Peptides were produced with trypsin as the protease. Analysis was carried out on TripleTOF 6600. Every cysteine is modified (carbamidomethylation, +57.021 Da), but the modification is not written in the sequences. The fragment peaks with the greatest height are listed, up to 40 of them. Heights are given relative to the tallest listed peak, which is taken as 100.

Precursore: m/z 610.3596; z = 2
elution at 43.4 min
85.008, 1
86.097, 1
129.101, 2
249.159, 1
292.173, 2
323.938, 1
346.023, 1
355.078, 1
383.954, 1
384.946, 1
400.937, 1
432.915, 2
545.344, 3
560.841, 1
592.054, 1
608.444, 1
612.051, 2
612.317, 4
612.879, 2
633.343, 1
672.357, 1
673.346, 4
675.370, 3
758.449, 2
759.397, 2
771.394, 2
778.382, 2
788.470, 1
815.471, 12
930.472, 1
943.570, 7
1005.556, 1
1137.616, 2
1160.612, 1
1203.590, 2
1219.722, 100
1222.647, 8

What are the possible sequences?
LYKGNVIVTGR
Reliability: 0.99

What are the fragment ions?
m/z 1219.722: prec
m/z 815.471: y8
m/z 943.570: y9
m/z 545.344: y5
m/z 675.370: b6
m/z 758.449: y7
m/z 86.097: immonium L/I
m/z 249.159: a2
m/z 788.470: b7

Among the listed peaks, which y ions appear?
y5, y7, y8 and y9.

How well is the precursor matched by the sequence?
The expected m/z is 610.3615, making the error -3.1 ppm.